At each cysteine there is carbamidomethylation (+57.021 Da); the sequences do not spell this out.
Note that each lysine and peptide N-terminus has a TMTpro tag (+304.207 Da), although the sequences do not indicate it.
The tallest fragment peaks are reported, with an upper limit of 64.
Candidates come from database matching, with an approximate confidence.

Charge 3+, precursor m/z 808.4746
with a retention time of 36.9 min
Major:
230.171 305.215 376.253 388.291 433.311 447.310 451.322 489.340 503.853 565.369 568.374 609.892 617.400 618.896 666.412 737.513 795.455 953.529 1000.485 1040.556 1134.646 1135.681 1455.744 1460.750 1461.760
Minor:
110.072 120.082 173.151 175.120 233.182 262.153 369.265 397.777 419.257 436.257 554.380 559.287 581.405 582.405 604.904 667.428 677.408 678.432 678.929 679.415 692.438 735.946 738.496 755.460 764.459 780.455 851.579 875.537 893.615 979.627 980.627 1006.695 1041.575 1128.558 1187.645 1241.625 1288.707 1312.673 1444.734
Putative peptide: KGVLETFSGTETNK, probability 99%
Mods: only the fixed ones | Explained intensity: 42% | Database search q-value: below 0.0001 | Protein match: GTP:AMP phosphotransferase AK3, mitochondrial (Ak3, Q9WTP7) | Residues: 190-203 | Organism: Mus musculus | Precursor neutral mass: 2422.402 Da
Explained peaks:
mz,ion
451.32,y1
666.41,y3
568.37,b5 2+
305.22,intact tag
447.31,b3 2+
565.37,y2
618.90,b6 2+
503.85,b4 2+
433.31,y1-H2O
953.53,y6
737.51,b1
1040.56,y7
795.46,y4
609.89,b6-H2O 2+
397.78,b2 2+
735.95,b8 2+
1006.70,b4
120.08,Imm-F
1187.65,y8
893.62,b3
764.46,b9 2+
369.27,b1 2+
692.44,b7 2+
755.46,b9-H2O 2+

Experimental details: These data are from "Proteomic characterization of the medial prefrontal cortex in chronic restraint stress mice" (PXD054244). The sample was taken from Mus musculus. Recorded for this sample: material: medial prefrontal cortex. Proteins were digested with trypsin. Instrument of acquisition: Orbitrap Fusion Lumos.